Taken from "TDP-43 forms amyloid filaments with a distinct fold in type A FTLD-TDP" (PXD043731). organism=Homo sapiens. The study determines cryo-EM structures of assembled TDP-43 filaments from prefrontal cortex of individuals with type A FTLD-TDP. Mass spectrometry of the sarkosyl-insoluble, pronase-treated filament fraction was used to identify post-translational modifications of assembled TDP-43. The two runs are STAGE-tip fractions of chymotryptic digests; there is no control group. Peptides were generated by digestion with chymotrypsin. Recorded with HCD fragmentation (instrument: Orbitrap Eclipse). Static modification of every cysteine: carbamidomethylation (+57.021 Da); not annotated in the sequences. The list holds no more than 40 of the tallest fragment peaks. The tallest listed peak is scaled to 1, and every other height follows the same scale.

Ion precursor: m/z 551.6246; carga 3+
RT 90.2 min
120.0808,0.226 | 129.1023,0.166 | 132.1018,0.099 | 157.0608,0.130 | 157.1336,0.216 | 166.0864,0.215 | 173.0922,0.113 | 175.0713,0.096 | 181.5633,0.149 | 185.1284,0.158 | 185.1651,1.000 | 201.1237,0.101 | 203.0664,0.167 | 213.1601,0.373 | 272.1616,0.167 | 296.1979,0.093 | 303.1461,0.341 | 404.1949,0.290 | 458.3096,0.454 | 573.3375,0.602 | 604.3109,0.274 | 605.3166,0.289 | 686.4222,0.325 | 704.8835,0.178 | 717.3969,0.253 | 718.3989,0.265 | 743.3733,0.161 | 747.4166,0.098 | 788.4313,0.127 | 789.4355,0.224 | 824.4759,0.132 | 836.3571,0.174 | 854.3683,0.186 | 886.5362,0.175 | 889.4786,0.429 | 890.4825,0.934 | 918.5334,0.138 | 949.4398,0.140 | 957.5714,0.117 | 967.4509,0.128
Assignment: SDELNHASIIDGIRL, 0.99
Mods: none
Precursor error: -0.6 ppm
Intensity explained: 31%
Backbone bonds with an ion: 8 of 14
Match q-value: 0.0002
From protein: 2-amino-3-ketobutyrate coenzyme A ligase, mitochondrial (GCAT, O75600)
Location: 154-168
Organism: Homo sapiens
Annotated peaks:
- y(1)+, 132.1018
- a(2)+, 175.0713
- b(2)+, 203.0664
- int. ASI, 272.1616
- y(4)+, 458.3096
- y(5)+, 573.3375
- y(6)+, 686.4222
- y(13)-NH3++, 717.3969
- b(8)-H2O+, 836.3571
- b(8)+, 854.3683
- y(8)+, 886.5362
- b(9)-H2O+, 949.4398
- y(9)+, 957.5714
- b(9)+, 967.4509